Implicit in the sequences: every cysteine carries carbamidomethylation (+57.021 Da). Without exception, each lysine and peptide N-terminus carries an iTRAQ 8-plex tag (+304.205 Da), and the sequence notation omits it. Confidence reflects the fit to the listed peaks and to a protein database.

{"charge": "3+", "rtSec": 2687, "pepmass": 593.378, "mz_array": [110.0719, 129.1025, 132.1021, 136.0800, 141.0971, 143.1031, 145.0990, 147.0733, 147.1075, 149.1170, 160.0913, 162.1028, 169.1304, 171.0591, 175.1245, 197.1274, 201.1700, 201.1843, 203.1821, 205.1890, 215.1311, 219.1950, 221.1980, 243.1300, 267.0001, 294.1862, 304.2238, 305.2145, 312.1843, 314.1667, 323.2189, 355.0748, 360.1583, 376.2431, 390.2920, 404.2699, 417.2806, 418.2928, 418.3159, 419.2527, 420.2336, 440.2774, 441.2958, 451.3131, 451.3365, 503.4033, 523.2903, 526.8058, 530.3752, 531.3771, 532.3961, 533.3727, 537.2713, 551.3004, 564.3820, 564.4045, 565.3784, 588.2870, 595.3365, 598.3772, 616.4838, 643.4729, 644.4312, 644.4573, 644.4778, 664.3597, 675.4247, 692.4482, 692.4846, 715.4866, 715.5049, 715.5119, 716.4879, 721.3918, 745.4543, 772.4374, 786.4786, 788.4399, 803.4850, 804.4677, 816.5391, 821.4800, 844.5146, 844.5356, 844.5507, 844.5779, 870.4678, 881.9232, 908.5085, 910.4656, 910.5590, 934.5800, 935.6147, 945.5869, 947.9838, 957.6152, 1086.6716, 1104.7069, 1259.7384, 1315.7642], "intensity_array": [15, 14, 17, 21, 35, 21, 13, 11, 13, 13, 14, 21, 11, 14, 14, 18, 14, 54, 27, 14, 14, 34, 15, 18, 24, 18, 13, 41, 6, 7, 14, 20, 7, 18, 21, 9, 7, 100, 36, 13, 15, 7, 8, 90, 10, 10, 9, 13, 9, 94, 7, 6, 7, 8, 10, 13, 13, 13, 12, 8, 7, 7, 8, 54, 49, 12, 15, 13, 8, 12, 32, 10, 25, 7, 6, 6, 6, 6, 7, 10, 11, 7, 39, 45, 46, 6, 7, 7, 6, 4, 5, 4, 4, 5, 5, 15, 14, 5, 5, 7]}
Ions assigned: 418.2928: b1, 531.3771: b2, 451.3131: y1, 644.4573: b3, 844.5507: b5, 715.5049: b4, 390.2920: a1, 957.6152: b6, 675.4247: y3-NH3, 1086.6716: b7, 692.4482: y3, 564.4045: y2, 816.5391: a5, 804.4677: y4-NH3, 803.4850: y4-H2O, 314.1667: int(LAE), 934.5800: y5
Top candidate: ILLAELEQLK
Estimated probability: 0.99
Monoisotopic mass: 1777.1174 Da; Matched intensity: 32%; Cleavages seen: 9 of 9; From protein: Vimentin (Vim, P20152); Protein's organism: Mus musculus; Measured neutral mass: 1777.112 Da

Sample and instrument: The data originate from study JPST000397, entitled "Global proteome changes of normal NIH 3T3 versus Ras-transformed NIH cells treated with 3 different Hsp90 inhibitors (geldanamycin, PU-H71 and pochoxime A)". Sample source (organism): Mus musculus. The digestion used trypsin. The mass spectrometer was TripleTOF 5600.